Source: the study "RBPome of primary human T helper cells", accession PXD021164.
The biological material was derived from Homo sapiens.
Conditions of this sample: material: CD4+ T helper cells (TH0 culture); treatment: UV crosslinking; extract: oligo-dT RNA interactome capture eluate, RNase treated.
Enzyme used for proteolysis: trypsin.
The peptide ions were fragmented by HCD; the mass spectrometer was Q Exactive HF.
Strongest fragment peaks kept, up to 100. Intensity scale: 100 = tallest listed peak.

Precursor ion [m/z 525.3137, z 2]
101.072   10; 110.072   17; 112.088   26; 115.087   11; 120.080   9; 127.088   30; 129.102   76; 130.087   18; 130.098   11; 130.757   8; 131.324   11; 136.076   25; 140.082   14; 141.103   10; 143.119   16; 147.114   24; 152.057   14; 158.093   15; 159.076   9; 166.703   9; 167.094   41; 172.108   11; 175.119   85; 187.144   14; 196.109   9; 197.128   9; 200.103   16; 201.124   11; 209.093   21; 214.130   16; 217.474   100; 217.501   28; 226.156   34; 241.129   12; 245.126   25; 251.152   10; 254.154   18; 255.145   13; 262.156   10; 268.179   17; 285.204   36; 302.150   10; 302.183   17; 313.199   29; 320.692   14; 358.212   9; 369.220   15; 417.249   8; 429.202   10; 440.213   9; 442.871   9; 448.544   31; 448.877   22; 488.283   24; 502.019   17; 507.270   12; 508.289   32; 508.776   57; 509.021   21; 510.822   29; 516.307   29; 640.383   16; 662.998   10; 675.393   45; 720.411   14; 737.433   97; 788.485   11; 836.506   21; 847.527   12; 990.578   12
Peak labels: 175.119 = y1 +R, 262.156 = y2 +S, 640.383 = y6, 320.692 = y6++, 737.433 = y7 +P, 369.220 = y7++, 836.506 = y8 +V, 214.130 = b1 +[+57.0215]-R, 313.199 = b2 +V, 254.154 = b4++ +PP, 675.393 = b6 +PA, 788.485 = b7 +L, 158.093 = y1-NH3, 245.126 = y2-NH3, 358.212 = y3-NH3, 720.411 = y7-NH3, 285.204 = a2, 516.307 = p-H2O++, 112.088 = imm. R-NH3
Call: [+57.0215]-RVPPPALSR
Assignment confidence: 0.90
Formula: C46H80N16O12
Calculated monoisotopic mass: 1048.6142 Da
Intensity explained: 35%
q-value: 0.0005
From protein: Eukaryotic translation initiation factor 3 subunit A (EIF3A, Q14152)
Residues: 1329-1337
Order taken from the database: P5-A6